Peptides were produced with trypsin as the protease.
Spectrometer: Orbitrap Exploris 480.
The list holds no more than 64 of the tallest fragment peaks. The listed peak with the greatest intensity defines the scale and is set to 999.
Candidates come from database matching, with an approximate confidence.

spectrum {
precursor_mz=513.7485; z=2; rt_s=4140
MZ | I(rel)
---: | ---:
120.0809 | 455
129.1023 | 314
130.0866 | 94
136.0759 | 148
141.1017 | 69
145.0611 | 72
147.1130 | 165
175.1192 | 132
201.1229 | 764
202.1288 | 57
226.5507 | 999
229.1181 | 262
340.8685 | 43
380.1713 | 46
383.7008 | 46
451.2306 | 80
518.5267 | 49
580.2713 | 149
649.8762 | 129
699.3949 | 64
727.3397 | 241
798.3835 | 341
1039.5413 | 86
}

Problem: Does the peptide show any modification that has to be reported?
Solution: Negative.

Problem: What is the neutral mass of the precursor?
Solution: Applying (m/z − 1.00728) × 2 yields 1025.482 Da.

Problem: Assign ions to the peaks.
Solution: Imm-F at 120.0809 | y1 at 175.1192 | a2 at 201.1229 | a2 isotope at 202.1288 | b2 at 229.1181 | y3 at 451.2306 | y4 at 580.2713 | y5 at 727.3397 | y6 at 798.3835

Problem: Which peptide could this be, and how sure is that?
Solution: DLAFEFER [confident, 99%]

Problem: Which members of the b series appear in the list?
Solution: b2.

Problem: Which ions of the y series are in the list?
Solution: y1, y3, y4, y5 and y6.

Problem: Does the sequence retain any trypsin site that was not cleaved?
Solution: The peptide contains none.

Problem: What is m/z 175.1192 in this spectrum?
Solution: m/z 175.1192 is assigned as y1, that is, the last residue (R), charge 1+.